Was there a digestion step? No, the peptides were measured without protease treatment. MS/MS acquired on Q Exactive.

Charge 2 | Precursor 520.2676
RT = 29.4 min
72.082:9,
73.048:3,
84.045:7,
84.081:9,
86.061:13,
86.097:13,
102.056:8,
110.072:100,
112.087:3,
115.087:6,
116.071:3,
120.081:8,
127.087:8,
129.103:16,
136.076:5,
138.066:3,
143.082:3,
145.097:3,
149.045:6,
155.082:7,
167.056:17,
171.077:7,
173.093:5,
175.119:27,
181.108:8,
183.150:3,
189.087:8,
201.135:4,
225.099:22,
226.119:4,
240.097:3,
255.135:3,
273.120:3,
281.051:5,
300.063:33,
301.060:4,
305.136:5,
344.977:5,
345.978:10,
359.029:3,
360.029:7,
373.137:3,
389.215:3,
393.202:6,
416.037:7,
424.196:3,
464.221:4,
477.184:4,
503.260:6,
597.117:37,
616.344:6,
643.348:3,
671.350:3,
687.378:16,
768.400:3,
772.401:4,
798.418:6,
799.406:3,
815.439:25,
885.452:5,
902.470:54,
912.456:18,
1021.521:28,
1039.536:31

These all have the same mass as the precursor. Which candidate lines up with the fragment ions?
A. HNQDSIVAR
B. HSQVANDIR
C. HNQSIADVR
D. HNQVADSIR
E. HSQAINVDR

E
Number of matched b and y ions: 2 for A, 5 for B, 3 for C, 2 for D and 9 for E.

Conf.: near certain
Fragment assignments: 110.072 imm(H), 902.470 y(8), 1039.536 precursor, 175.119 y(1), 815.439 y(7), 225.099 b(2), 687.378 y(6), 86.097 imm(L/I), 72.082 imm(V), 84.045 imm(Q-17), 616.344 y(5), 798.418 y(7)-17, 503.260 y(4), 885.452 y(8)-17, 112.087 imm(R-17), 389.215 y(3), 273.120 y(2)-17, 424.196 b(4)